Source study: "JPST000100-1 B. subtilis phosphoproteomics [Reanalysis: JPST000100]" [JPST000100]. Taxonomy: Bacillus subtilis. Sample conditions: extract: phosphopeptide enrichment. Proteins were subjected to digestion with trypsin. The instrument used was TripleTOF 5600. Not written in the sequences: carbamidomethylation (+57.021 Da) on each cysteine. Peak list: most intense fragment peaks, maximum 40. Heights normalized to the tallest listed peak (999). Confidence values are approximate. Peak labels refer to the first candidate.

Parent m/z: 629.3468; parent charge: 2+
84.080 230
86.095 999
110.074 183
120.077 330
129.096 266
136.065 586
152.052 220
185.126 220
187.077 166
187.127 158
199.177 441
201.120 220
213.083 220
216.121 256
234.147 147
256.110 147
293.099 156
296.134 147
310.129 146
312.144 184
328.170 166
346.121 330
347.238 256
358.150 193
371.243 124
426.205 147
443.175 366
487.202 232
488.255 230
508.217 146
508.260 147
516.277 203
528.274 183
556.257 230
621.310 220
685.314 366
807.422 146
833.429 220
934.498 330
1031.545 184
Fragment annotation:
y2 +SK: 234.15
y7: 833.43
y9 +PT: 1031.55
y9^2: 516.28
a2: 199.18
int PTED: 443.18
int EDLE: 487.20
int PTEDL: 556.26
K-17 immonium: 84.08
L/I immonium: 86.10
Plausible peptides:
  ILPTEDLEISK (confidence 90%)
Mods: none; Formula: C56H96N12O20; Theoretical neutral mass: 1256.6864 Da; Precursor error: -5.8 ppm; Explained intensity: 33%; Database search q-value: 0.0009; Protein: Dihydrolipoyl dehydrogenase (bfmBC, P54533); Protein positions: 216-226; Organism: Bacillus subtilis; Observed mass: 1256.679 Da; Order not shown by the fragments: P3-T4, E5-I9, S10-K11